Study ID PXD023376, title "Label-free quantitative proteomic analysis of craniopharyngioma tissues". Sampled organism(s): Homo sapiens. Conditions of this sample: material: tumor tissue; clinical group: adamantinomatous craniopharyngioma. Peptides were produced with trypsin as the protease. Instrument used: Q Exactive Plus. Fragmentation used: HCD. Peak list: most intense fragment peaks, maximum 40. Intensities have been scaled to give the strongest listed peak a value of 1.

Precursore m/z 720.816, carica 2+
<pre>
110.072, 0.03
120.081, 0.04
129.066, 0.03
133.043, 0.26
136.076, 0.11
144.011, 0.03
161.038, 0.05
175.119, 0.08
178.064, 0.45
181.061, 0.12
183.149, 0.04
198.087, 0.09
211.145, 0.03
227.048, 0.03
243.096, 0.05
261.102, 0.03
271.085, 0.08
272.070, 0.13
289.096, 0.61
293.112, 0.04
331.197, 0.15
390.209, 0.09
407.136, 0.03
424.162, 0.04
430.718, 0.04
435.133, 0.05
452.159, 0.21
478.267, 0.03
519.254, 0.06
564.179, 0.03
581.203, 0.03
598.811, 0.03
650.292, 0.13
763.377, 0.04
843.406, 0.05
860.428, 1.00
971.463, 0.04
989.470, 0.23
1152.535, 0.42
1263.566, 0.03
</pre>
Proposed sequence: C[Carbamidomethyl]QYEPIMETNR
Assignment confidence: 0.99
Calculated mass: 1439.6173 Da
Intensity explained: 77%
Source protein: Keratin, type I cytoskeletal 39 (KRT39, Q6A163)
Location: 270-280
Taxon: Homo sapiens
Neutral mass: 1439.617 Da
Stretches of unproven order: C1-Q2, T9-N10
Fragment matches: a1 at 133.04; immonium Y at 136.08; y1 at 175.12; internal-PI-CO at 183.15; internal-PI at 211.15; a2 at 261.10; b2-H2O at 271.09; b2-NH3 at 272.07; b2 at 289.10; internal-YE at 293.11; y3 at 390.21; a3 at 424.16; y7(2+) at 430.72; b3-NH3 at 435.13; b3 at 452.16; y4 at 519.25; b4-NH3 at 564.18; b4 at 581.20; y5 at 650.29; y6 at 763.38; y7-NH3 at 843.41; y7 at 860.43; y8-H2O at 971.46; y8 at 989.47; y9 at 1152.54; y10-NH3 at 1263.57